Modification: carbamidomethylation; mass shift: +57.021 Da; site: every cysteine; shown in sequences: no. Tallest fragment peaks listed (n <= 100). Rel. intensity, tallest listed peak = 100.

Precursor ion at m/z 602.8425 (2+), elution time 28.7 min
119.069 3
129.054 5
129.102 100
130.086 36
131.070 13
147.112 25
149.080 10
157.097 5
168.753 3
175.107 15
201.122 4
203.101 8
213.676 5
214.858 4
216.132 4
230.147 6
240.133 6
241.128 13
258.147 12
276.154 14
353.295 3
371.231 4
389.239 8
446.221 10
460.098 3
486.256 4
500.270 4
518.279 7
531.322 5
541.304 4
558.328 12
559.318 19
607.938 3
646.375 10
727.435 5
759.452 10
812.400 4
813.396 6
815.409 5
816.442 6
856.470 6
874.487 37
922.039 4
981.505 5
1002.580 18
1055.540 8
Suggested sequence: TTKDIKEIEK
Posterior probability: 0.99
Modifications: none
Molecular formula: C52H93N13O19
Precursor mass error: -0.5 ppm
Intensity explained: 68%
Bond coverage: 8 of 9
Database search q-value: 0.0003
Observed mass: 1203.670 Da
Residues whose order the peaks leave open: none
Peaks accounted for: y1 (147.112) | y2 (276.154) | y3 (389.239) | y4 (518.279) | y5 (646.375) | y6 (759.452) | y7 (874.487) | y8 (1002.580) | b2 (203.101) | b4 (446.221) | b7 (816.442) | y1-H2O (129.102) | y1-NH3 (130.086) | y2-H2O (258.147) | y3-H2O (371.231) | y4-H2O (500.270) | y7-H2O (856.470) | b5-H2O (541.304) | a2 (175.107) | int TK (230.147) | int DIKE (486.256)

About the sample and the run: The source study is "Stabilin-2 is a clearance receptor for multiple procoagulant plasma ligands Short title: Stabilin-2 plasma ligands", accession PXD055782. Sampled organism(s): Homo sapiens. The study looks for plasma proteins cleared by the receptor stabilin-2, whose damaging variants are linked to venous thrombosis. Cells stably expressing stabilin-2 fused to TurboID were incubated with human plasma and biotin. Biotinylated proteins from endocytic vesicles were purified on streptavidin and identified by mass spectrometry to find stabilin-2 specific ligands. Experimental condition: material: cultured cells incubated with human plasma; treatment: human plasma and biotin (TurboID proximity labeling); extract: streptavidin pull-down of biotinylated proteins. The proteins had been digested by trypsin. Instrument: Q Exactive; fragmentation: HCD.